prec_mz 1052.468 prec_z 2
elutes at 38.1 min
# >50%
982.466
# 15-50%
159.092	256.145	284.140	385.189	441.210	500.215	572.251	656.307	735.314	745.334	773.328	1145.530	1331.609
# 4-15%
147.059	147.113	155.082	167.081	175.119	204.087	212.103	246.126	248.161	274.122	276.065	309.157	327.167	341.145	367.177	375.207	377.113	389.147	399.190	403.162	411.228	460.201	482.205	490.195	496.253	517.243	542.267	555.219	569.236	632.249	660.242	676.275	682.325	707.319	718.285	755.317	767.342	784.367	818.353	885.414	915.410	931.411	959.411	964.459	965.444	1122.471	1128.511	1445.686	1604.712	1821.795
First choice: PWTDC[+57.0215]LWYPTQNMYTK (99%)
Elemental formula: C97H134N22O27S2; Theoretical neutral mass: 2102.9230 Da; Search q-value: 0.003; Order not fixed by the main ion series: P1-W2
Peak labels:
| m/z | ion |
|---|---|
| 147.113 | y1 |
| 159.092 | immonium W |
| 246.126 | internal C[+57.0215]L-28 |
| 248.161 | y2 |
| 256.145 | a2 |
| 274.122 | internal C[+57.0215]L |
| 276.065 | internal DC[+57.0215] |
| 284.140 | b2 |
| 309.157 | internal PTQ-18 |
| 327.167 | internal PTQ |
| 367.177 | b3-18 |
| 377.113 | internal TDC[+57.0215] |
| 385.189 | b3 |
| 389.147 | internal DC[+57.0215]L |
| 403.162 | internal WTD |
| 411.228 | y3 |
| 441.210 | internal PTQN |
| 460.201 | internal C[+57.0215]LW |
| 482.205 | b4-18 |
| 490.195 | internal TDC[+57.0215]L |
| 500.215 | b4 |
| 542.267 | y4 |
| 572.251 | internal PTQNM |
| 632.249 | a5 |
| 656.307 | y5 |
| 660.242 | b5 |
| 735.314 | internal PTQNMY |
| 745.334 | a6 |
| 755.317 | b6-18 |
| 767.342 | y6-17 |
| 773.328 | b6 |
| 784.367 | y6 |
| 885.414 | y7 |
| 931.411 | a7 |
| 959.411 | b7 |
| 964.459 | y8-18 |
| 965.444 | y8-17 |
| 982.466 | y8 |
| 1122.471 | b8 |
| 1128.511 | y9-17 |
| 1145.530 | y9 |
| 1331.609 | y10 |
| 1604.712 | y12 |

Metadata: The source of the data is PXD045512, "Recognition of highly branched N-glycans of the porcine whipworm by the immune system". The analysed material came from Trichuris suis. The study characterises N-glycans of the porcine whipworm Trichuris suis and tests their recognition by lectins, C-reactive protein and infected pig sera using a natural glycan microarray. The deposited LC-MS/MS run is a proteomic identification of a selected SDS-PAGE gel band from worm material. The proteins were cleaved with trypsin. These spectra were measured on Q Exactive.